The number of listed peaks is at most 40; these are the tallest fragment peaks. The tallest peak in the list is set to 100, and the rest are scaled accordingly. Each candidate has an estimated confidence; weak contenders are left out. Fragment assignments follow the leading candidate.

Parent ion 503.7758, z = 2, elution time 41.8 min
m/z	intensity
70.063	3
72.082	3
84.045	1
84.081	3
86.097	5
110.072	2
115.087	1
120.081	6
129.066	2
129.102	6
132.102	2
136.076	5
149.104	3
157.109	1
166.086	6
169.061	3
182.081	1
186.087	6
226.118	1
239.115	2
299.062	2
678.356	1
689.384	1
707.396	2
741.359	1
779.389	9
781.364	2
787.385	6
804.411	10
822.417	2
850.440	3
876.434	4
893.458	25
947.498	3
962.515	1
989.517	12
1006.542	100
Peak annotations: 132.10 = y1 +L; 678.36 = y6; 850.44 = y8 +TA; 689.38 = b6; 804.41 = b7 +D; 787.39 = b7-NH3; 1006.54 = parent; 86.10 = immonium L/I; 120.08 = immonium F
Assignment: RTAFGRDAL
Est. probability: 0.85
Also possible: other 0.15
Modified residues: none | Formula: C43H71N15O13 | Calculated mass: 1005.5356 Da | Error: +1.5 ppm | Intensity explained: 54% | Measured neutral mass: 1005.537 Da | Order taken from the database: T2-A3, F4-R6

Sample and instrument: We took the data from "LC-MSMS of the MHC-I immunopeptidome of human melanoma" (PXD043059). The sample originates from Homo sapiens. The sample: extract: MHC class I immunoprecipitated peptides. No protease digestion was performed before the peptides were measured. The instrument in this experiment was orbitrap.